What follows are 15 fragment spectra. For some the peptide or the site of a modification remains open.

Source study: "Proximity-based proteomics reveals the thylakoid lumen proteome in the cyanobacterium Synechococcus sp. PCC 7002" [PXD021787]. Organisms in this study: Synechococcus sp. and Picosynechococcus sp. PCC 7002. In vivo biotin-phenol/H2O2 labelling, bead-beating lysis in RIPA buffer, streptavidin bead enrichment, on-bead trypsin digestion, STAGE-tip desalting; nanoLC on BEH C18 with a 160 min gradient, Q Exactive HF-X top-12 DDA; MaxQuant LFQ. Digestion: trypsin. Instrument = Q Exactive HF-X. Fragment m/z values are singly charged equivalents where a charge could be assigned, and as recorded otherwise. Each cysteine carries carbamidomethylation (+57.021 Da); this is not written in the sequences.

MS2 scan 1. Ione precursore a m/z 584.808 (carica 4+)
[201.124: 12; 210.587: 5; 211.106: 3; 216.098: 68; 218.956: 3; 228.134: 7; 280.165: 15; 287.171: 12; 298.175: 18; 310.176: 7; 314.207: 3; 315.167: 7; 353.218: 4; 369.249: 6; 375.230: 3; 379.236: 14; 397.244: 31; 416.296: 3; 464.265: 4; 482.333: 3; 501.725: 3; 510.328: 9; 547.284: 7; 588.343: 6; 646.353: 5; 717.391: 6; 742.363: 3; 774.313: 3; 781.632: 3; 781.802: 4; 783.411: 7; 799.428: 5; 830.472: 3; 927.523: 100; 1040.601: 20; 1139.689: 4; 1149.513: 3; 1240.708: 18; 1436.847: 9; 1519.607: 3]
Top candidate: SIEAEQLKDDLPTIHVGDTVR (good, 90%)
Protein match: Large ribosomal subunit protein bL19 (rplS, B1XJH5) | Stretches of unproven order: S1-I2, E3-I14, G17-R21
Assignments:
[201.124: 12 <b(2)>; 210.587: 5 <n/a>; 211.106: 3 <n/a>; 216.098: 68 <n/a>; 218.956: 3 <n/a>; 228.134: 7 <n/a>; 280.165: 15 <n/a>; 287.171: 12 <n/a>; 298.175: 18 <n/a>; 310.176: 7 <n/a>; 314.207: 3 <n/a>; 315.167: 7 <y(6)-NH3++>; 353.218: 4 <n/a>; 369.249: 6 <n/a>; 375.230: 3 <n/a>; 379.236: 14 <n/a>; 397.244: 31 <n/a>; 416.296: 3 <n/a>; 464.265: 4 <n/a>; 482.333: 3 <n/a>; 501.725: 3 <n/a>; 510.328: 9 <n/a>; 547.284: 7 <y(5)>; 588.343: 6 <n/a>; 646.353: 5 <y(6)>; 717.391: 6 <n/a>; 742.363: 3 <n/a>; 774.313: 3 <n/a>; 781.632: 3 <n/a>; 781.802: 4 <n/a>; 783.411: 7 <y(7)>; 799.428: 5 <n/a>; 830.472: 3 <n/a>; 927.523: 100 <n/a>; 1040.601: 20 <n/a>; 1139.689: 4 <n/a>; 1149.513: 3 <n/a>; 1240.708: 18 <n/a>; 1436.847: 9 <n/a>; 1519.607: 3 <n/a>]

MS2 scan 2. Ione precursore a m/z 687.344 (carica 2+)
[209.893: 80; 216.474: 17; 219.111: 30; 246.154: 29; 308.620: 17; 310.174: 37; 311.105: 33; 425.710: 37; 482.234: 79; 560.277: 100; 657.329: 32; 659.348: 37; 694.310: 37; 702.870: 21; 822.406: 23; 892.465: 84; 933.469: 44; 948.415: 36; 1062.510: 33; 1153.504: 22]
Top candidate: [-17.0265]-QVVVDRPDYSGR (good, 90%)
Protein match: ATP-dependent zinc metalloprotease FtsH (ftsH, A0A2P7EI16) | Stretches of unproven order: Q1-V3, V4-D5, P7-D8, Y9-R12
Assignments:
[209.893: 80 <n/a>; 216.474: 17 <n/a>; 219.111: 30 <n/a>; 246.154: 29 <n/a>; 308.620: 17 <n/a>; 310.174: 37 <b(3)>; 311.105: 33 <n/a>; 425.710: 37 <y(7)++>; 482.234: 79 <y(4)>; 560.277: 100 <n/a>; 657.329: 32 <n/a>; 659.348: 37 <n/a>; 694.310: 37 <y(6)>; 702.870: 21 <n/a>; 822.406: 23 <n/a>; 892.465: 84 <n/a>; 933.469: 44 <n/a>; 948.415: 36 <y(8)-NH3>; 1062.510: 33 <n/a>; 1153.504: 22 <n/a>]

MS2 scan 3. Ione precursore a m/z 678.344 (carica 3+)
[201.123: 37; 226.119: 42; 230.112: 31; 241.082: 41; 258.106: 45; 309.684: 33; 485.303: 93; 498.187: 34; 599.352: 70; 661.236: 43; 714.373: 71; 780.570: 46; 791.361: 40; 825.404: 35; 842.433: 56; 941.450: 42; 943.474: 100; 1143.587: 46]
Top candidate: QEQEYLVSLTQDNPQIK (firm, 99%)
Protein match: NAD(P)H-quinone oxidoreductase subunit N (ndhN, B1XK97) | Stretches of unproven order: Q1-E2, Q3-L6, S8-L9, P14-K17
Assignments:
[201.123: 37 <int(SL)>; 226.119: 42 <n/a>; 230.112: 31 <a(2)>; 241.082: 41 <b(2)-NH3>; 258.106: 45 <b(2)>; 309.684: 33 <n/a>; 485.303: 93 <y(4)>; 498.187: 34 <b(4)-NH3>; 599.352: 70 <y(5)>; 661.236: 43 <b(5)-NH3>; 714.373: 71 <y(6)>; 780.570: 46 <n/a>; 791.361: 40 <b(6)>; 825.404: 35 <y(7)-NH3>; 842.433: 56 <y(7)>; 941.450: 42 <n/a>; 943.474: 100 <y(8)>; 1143.587: 46 <y(10)>]

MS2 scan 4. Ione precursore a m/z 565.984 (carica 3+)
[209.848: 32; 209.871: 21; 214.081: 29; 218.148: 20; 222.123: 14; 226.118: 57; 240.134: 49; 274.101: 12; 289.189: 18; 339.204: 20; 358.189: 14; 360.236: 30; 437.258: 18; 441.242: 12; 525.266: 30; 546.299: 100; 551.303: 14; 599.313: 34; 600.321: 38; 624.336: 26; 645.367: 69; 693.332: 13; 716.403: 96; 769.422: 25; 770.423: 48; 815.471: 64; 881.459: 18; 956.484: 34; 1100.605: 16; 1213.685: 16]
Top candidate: EKPQIGEVVAVGEGKR (good, 90%)
Protein match: Co-chaperonin GroES (groES, B1XK80) | Stretches of unproven order: E1-Q4, G6-V8, G12-E13, G14-R16
Assignments:
[209.848: 32 <n/a>; 209.871: 21 <n/a>; 214.081: 29 <n/a>; 218.148: 20 <n/a>; 222.123: 14 <n/a>; 226.118: 57 <int(PQ)>; 240.134: 49 <b(2)-H2O>; 274.101: 12 <n/a>; 289.189: 18 <n/a>; 339.204: 20 <int(PQI)>; 358.189: 14 <n/a>; 360.236: 30 <y(3)>; 437.258: 18 <n/a>; 441.242: 12 <b(8)++>; 525.266: 30 <int(PQIGE)>; 546.299: 100 <y(5)>; 551.303: 14 <n/a>; 599.313: 34 <n/a>; 600.321: 38 <n/a>; 624.336: 26 <int(PQIGEV)>; 645.367: 69 <y(6)>; 693.332: 13 <n/a>; 716.403: 96 <y(7)>; 769.422: 25 <n/a>; 770.423: 48 <n/a>; 815.471: 64 <y(8)>; 881.459: 18 <n/a>; 956.484: 34 <n/a>; 1100.605: 16 <y(11)>; 1213.685: 16 <y(12)>]

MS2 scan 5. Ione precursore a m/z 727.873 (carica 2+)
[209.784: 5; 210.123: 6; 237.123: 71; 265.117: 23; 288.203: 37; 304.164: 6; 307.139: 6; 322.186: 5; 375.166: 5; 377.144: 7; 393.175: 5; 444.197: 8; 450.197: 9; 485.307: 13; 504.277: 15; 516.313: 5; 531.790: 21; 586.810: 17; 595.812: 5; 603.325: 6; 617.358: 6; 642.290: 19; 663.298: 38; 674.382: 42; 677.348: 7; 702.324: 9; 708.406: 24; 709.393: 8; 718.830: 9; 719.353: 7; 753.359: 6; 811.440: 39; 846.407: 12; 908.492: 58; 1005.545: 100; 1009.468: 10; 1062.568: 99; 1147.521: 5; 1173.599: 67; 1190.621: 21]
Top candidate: TYQGPPHGITVER (firm, 99%)
Protein match: Ribulose bisphosphate carboxylase large chain (cbbL, Q44176) | Stretches of unproven order: T10-V11, E12-R13
Assignments:
[209.784: 5 <n/a>; 210.123: 6 <n/a>; 237.123: 71 <a(2)>; 265.117: 23 <b(2)>; 288.203: 37 <n/a>; 304.164: 6 <y(2)>; 307.139: 6 <n/a>; 322.186: 5 <n/a>; 375.166: 5 <b(3)-H2O>; 377.144: 7 <n/a>; 393.175: 5 <b(3)>; 444.197: 8 <n/a>; 450.197: 9 <b(4)>; 485.307: 13 <n/a>; 504.277: 15 <y(4)>; 516.313: 5 <n/a>; 531.790: 21 <y(10)++>; 586.810: 17 <y(11)-H2O++>; 595.812: 5 <y(11)++>; 603.325: 6 <int(PPHGIT)>; 617.358: 6 <y(5)>; 642.290: 19 <n/a>; 663.298: 38 <n/a>; 674.382: 42 <y(6)>; 677.348: 7 <y(12)++>; 702.324: 9 <n/a>; 708.406: 24 <n/a>; 709.393: 8 <n/a>; 718.830: 9 <n/a>; 719.353: 7 <parent-NH3++>; 753.359: 6 <n/a>; 811.440: 39 <y(7)>; 846.407: 12 <n/a>; 908.492: 58 <y(8)>; 1005.545: 100 <y(9)>; 1009.468: 10 <n/a>; 1062.568: 99 <y(10)>; 1147.521: 5 <n/a>; 1173.599: 67 <y(11)-NH3>; 1190.621: 21 <y(11)>]

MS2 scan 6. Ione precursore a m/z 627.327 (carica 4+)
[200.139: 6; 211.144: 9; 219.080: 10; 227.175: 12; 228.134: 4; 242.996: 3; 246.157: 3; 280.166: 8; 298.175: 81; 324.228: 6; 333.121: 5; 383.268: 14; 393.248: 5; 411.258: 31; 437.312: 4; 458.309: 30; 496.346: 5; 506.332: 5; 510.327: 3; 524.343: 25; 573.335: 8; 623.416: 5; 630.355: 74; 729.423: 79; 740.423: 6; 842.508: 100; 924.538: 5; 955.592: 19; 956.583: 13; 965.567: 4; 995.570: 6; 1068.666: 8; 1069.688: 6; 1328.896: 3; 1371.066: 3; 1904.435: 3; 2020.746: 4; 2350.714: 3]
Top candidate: M[+15.9949]ANLACVGSHAINGVAALHTELLK (tentative, 60%); anything else (tentative, 40%)
Assignments:
[200.139: 6 <n/a>; 211.144: 9 <n/a>; 219.080: 10 <b(2)>; 227.175: 12 <n/a>; 228.134: 4 <n/a>; 242.996: 3 <n/a>; 246.157: 3 <n/a>; 280.166: 8 <n/a>; 298.175: 81 <n/a>; 324.228: 6 <n/a>; 333.121: 5 <b(3)>; 383.268: 14 <n/a>; 393.248: 5 <n/a>; 411.258: 31 <n/a>; 437.312: 4 <n/a>; 458.309: 30 <n/a>; 496.346: 5 <n/a>; 506.332: 5 <n/a>; 510.327: 3 <n/a>; 524.343: 25 <n/a>; 573.335: 8 <n/a>; 623.416: 5 <n/a>; 630.355: 74 <n/a>; 729.423: 79 <n/a>; 740.423: 6 <y(6)>; 842.508: 100 <n/a>; 924.538: 5 <y(8)>; 955.592: 19 <n/a>; 956.583: 13 <n/a>; 965.567: 4 <n/a>; 995.570: 6 <y(9)>; 1068.666: 8 <n/a>; 1069.688: 6 <n/a>; 1328.896: 3 <n/a>; 1371.066: 3 <n/a>; 1904.435: 3 <n/a>; 2020.746: 4 <n/a>; 2350.714: 3 <n/a>]

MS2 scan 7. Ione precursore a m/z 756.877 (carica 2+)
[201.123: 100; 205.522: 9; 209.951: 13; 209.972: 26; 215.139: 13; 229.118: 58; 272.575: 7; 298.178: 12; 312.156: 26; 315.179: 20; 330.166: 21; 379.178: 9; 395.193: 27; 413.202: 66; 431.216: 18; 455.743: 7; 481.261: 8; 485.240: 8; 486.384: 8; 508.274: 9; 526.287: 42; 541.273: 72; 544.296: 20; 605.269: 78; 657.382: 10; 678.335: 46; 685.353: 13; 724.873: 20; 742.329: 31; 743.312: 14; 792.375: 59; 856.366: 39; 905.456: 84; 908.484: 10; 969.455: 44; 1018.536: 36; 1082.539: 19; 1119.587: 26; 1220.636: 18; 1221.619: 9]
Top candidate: DITTLLNHPEGM[+15.9949]R (firm, 99%)
Protein match: Adenine phosphoribosyltransferase (apt, B1XL39) | Stretches of unproven order: D1-I2, P9-E10, G11-R13
Assignments:
[201.123: 100 <a(2)>; 205.522: 9 <n/a>; 209.951: 13 <n/a>; 209.972: 26 <n/a>; 215.139: 13 <int(IT)>; 229.118: 58 <b(2)>; 272.575: 7 <n/a>; 298.178: 12 <n/a>; 312.156: 26 <b(3)-H2O>; 315.179: 20 <y(3)-CH4SO>; 330.166: 21 <b(3)>; 379.178: 9 <y(3)>; 395.193: 27 <n/a>; 413.202: 66 <b(4)-H2O>; 431.216: 18 <b(4)>; 455.743: 7 <n/a>; 481.261: 8 <n/a>; 485.240: 8 <n/a>; 486.384: 8 <n/a>; 508.274: 9 <n/a>; 526.287: 42 <b(5)-H2O>; 541.273: 72 <y(5)-CH4SO>; 544.296: 20 <b(5)>; 605.269: 78 <y(5)>; 657.382: 10 <b(6)>; 678.335: 46 <y(6)-CH4SO>; 685.353: 13 <n/a>; 724.873: 20 <parent-CH4SO++>; 742.329: 31 <y(6)>; 743.312: 14 <n/a>; 792.375: 59 <y(7)-CH4SO>; 856.366: 39 <y(7)>; 905.456: 84 <y(8)-CH4SO>; 908.484: 10 <b(8)>; 969.455: 44 <y(8)>; 1018.536: 36 <y(9)-CH4SO>; 1082.539: 19 <y(9)>; 1119.587: 26 <y(10)-CH4SO>; 1220.636: 18 <y(11)-CH4SO>; 1221.619: 9 <n/a>]

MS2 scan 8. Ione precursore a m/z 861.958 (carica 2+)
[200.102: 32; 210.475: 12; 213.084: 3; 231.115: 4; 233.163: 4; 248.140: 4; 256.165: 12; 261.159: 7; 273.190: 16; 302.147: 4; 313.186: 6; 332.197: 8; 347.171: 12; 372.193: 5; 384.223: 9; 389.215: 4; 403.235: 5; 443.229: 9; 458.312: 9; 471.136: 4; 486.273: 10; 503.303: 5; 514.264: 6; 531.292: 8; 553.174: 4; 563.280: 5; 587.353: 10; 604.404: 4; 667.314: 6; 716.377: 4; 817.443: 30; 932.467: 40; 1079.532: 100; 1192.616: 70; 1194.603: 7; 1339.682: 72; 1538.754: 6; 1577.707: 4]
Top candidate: FLAQALMNERM[+15.9949]KVR (fair, 80%); FLAQALM[+15.9949]NERMKVR (speculative, 10%)
These differ only in where the modification sits.
Protein match: Serine/threonine protein kinase (L3556_13340, A0ABT6F249)
Assignments (first sequence):
[200.102: 32 <int(AQ)>; 210.475: 12 <n/a>; 213.084: 3 <n/a>; 231.115: 4 <n/a>; 233.163: 4 <a(2)>; 248.140: 4 <n/a>; 256.165: 12 <n/a>; 261.159: 7 <b(2)>; 273.190: 16 <n/a>; 302.147: 4 <n/a>; 313.186: 6 <int(LAQ)>; 332.197: 8 <b(3)>; 347.171: 12 <n/a>; 372.193: 5 <n/a>; 384.223: 9 <int(LAQA)>; 389.215: 4 <n/a>; 403.235: 5 <n/a>; 443.229: 9 <b(4)-NH3>; 458.312: 9 <n/a>; 471.136: 4 <n/a>; 486.273: 10 <n/a>; 503.303: 5 <n/a>; 514.264: 6 <b(5)-NH3>; 531.292: 8 <b(5)>; 553.174: 4 <n/a>; 563.280: 5 <n/a>; 587.353: 10 <n/a>; 604.404: 4 <n/a>; 667.314: 6 <n/a>; 716.377: 4 <n/a>; 817.443: 30 <n/a>; 932.467: 40 <n/a>; 1079.532: 100 <n/a>; 1192.616: 70 <y(9)>; 1194.603: 7 <n/a>; 1339.682: 72 <n/a>; 1538.754: 6 <n/a>; 1577.707: 4 <n/a>]

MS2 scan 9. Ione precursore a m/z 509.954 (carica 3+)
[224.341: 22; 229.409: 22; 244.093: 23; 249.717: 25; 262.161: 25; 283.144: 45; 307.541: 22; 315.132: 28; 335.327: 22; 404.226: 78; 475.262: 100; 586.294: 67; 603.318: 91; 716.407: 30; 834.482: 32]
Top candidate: TVDQAIALIQAGATR (good, 90%)
Protein match: Deoxyribose-phosphate aldolase (deoC, B1XI10) | Stretches of unproven order: T1-L8, G12-R15
Assignments:
[224.341: 22 <n/a>; 229.409: 22 <n/a>; 244.093: 23 <int(DQ)>; 249.717: 25 <n/a>; 262.161: 25 <n/a>; 283.144: 45 <n/a>; 307.541: 22 <n/a>; 315.132: 28 <int(DQA)>; 335.327: 22 <n/a>; 404.226: 78 <y(4)>; 475.262: 100 <y(5)>; 586.294: 67 <y(6)-NH3>; 603.318: 91 <y(6)>; 716.407: 30 <y(7)>; 834.482: 32 <n/a>]

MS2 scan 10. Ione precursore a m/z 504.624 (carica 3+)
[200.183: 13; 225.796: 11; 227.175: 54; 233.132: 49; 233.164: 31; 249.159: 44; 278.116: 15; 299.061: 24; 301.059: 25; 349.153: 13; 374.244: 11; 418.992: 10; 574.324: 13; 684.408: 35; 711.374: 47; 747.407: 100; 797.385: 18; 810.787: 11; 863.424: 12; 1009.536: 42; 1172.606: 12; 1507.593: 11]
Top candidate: LLLYGGAIHEAGAVK (good, 90%)
Protein match: Peptide chain release factor 3 (prfC, A0ABT6EXN2) | Stretches of unproven order: G5-I8, E10-A11, G12-K15
Assignments:
[200.183: 13 <n/a>; 225.796: 11 <n/a>; 227.175: 54 <b(2)>; 233.132: 49 <n/a>; 233.164: 31 <n/a>; 249.159: 44 <n/a>; 278.116: 15 <int(YGG)>; 299.061: 24 <n/a>; 301.059: 25 <n/a>; 349.153: 13 <int(YGGA)>; 374.244: 11 <y(4)>; 418.992: 10 <n/a>; 574.324: 13 <y(6)>; 684.408: 35 <n/a>; 711.374: 47 <y(7)>; 747.407: 100 <n/a>; 797.385: 18 <n/a>; 810.787: 11 <n/a>; 863.424: 12 <n/a>; 1009.536: 42 <y(11)>; 1172.606: 12 <y(12)>; 1507.593: 11 <n/a>]

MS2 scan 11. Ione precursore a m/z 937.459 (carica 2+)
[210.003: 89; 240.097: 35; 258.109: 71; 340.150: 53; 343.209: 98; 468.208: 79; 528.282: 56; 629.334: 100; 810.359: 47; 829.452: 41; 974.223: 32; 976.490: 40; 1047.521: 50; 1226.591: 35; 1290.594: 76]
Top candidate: QVEQVNEAM[+15.9949]SITGGAPAR (good, 85%); anything else (speculative, 15%)
Protein match: DNA-directed RNA polymerase subunit beta' (rpoC2, B1XHW1) | Stretches of unproven order: Q1-V5, N6-E7, S10-I11, G13-A15, P16-R18
Assignments:
[210.003: 89 <n/a>; 240.097: 35 <int(EQ-H2O)>; 258.109: 71 <int(EQ)>; 340.150: 53 <b(3)-NH3>; 343.209: 98 <y(3)>; 468.208: 79 <b(4)-NH3>; 528.282: 56 <y(6)>; 629.334: 100 <y(7)>; 810.359: 47 <b(7)-NH3>; 829.452: 41 <y(9)>; 974.223: 32 <n/a>; 976.490: 40 <y(10)>; 1047.521: 50 <y(11)>; 1226.591: 35 <n/a>; 1290.594: 76 <y(13)>]

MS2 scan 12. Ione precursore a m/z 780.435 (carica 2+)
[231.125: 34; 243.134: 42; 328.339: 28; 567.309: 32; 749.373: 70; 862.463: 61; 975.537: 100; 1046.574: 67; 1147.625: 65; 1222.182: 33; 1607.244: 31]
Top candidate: GILETALLTDTEKR (good, 90%)
Protein match: Deoxyribose-phosphate aldolase (deoC, B1XI10) | Stretches of unproven order: G1-E4, T9-R14
Assignments:
[231.125: 34 <n/a>; 243.134: 42 <int(LE)>; 328.339: 28 <n/a>; 567.309: 32 <b(6)-H2O>; 749.373: 70 <y(6)>; 862.463: 61 <y(7)>; 975.537: 100 <y(8)>; 1046.574: 67 <y(9)>; 1147.625: 65 <y(10)>; 1222.182: 33 <n/a>; 1607.244: 31 <n/a>]

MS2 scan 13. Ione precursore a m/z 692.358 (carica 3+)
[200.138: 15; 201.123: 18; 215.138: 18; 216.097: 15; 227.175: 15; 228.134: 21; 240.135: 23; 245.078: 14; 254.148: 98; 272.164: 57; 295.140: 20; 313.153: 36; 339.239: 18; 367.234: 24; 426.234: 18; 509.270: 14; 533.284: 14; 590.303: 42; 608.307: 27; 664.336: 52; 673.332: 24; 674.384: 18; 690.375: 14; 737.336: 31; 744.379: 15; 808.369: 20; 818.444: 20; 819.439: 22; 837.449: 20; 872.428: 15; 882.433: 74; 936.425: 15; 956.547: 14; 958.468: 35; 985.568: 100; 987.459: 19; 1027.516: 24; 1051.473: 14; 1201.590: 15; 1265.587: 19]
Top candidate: VATIPSGALTLDQAM[+15.9949]GGGFPR (good, 90%)
Protein match: Protein RecA (recA, P14582) | Stretches of unproven order: V1-T3, I4-L9, T10-L11, G17-R21
Assignments:
[200.138: 15 <n/a>; 201.123: 18 <n/a>; 215.138: 18 <n/a>; 216.097: 15 <int(SGA)>; 227.175: 15 <n/a>; 228.134: 21 <n/a>; 240.135: 23 <n/a>; 245.078: 14 <n/a>; 254.148: 98 <b(3)-H2O>; 272.164: 57 <b(3)>; 295.140: 20 <n/a>; 313.153: 36 <n/a>; 339.239: 18 <n/a>; 367.234: 24 <b(4)-H2O>; 426.234: 18 <int(PSGAL)>; 509.270: 14 <n/a>; 533.284: 14 <y(5)>; 590.303: 42 <y(6)>; 608.307: 27 <n/a>; 664.336: 52 <n/a>; 673.332: 24 <n/a>; 674.384: 18 <n/a>; 690.375: 14 <n/a>; 737.336: 31 <y(7)>; 744.379: 15 <y(8)-CH4SO>; 808.369: 20 <y(8)>; 818.444: 20 <n/a>; 819.439: 22 <n/a>; 837.449: 20 <n/a>; 872.428: 15 <y(9)-CH4SO>; 882.433: 74 <n/a>; 936.425: 15 <y(9)>; 956.547: 14 <n/a>; 958.468: 35 <n/a>; 985.568: 100 <n/a>; 987.459: 19 <y(10)-CH4SO>; 1027.516: 24 <n/a>; 1051.473: 14 <y(10)>; 1201.590: 15 <y(12)-CH4SO>; 1265.587: 19 <y(12)>]

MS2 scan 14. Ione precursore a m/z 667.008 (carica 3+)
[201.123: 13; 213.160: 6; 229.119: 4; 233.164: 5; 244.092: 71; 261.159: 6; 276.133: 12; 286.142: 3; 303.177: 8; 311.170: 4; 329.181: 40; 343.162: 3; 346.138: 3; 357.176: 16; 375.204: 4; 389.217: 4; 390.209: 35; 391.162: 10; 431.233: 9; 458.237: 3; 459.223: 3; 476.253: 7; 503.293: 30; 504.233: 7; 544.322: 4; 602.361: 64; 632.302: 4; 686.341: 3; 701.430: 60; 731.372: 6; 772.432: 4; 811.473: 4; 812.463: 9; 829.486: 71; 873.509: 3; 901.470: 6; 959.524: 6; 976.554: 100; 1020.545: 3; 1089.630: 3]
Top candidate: QQAAGLTDAEIEDLIQQR (good, 90%)
Protein match: Cysteine--tRNA ligase (cysS, B1XND1) | Stretches of unproven order: Q1-I11, D13-L14, Q17-R18
Assignments:
[201.123: 13 <n/a>; 213.160: 6 <n/a>; 229.119: 4 <n/a>; 233.164: 5 <n/a>; 244.092: 71 <n/a>; 261.159: 6 <n/a>; 276.133: 12 <n/a>; 286.142: 3 <n/a>; 303.177: 8 <y(2)>; 311.170: 4 <n/a>; 329.181: 40 <n/a>; 343.162: 3 <n/a>; 346.138: 3 <n/a>; 357.176: 16 <n/a>; 375.204: 4 <n/a>; 389.217: 4 <n/a>; 390.209: 35 <n/a>; 391.162: 10 <n/a>; 431.233: 9 <y(3)>; 458.237: 3 <n/a>; 459.223: 3 <n/a>; 476.253: 7 <n/a>; 503.293: 30 <n/a>; 504.233: 7 <n/a>; 544.322: 4 <y(4)>; 602.361: 64 <n/a>; 632.302: 4 <n/a>; 686.341: 3 <n/a>; 701.430: 60 <n/a>; 731.372: 6 <n/a>; 772.432: 4 <y(6)>; 811.473: 4 <n/a>; 812.463: 9 <n/a>; 829.486: 71 <n/a>; 873.509: 3 <n/a>; 901.470: 6 <y(7)>; 959.524: 6 <n/a>; 976.554: 100 <n/a>; 1020.545: 3 <n/a>; 1089.630: 3 <n/a>]

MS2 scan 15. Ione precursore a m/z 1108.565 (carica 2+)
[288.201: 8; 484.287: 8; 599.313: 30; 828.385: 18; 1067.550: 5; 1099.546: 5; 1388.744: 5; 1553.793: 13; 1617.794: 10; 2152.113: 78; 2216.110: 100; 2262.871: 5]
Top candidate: VRIDDGGDTTM[+15.9949]LPGELIELR (tentative, 60%); anything else (tentative, 40%)
Assignments:
[288.201: 8 <y(2)>; 484.287: 8 <b(4)>; 599.313: 30 <b(5)>; 828.385: 18 <b(8)>; 1067.550: 5 <n/a>; 1099.546: 5 <parent-H2O++>; 1388.744: 5 <y(12)>; 1553.793: 13 <n/a>; 1617.794: 10 <y(15)>; 2152.113: 78 <n/a>; 2216.110: 100 <parent>; 2262.871: 5 <n/a>]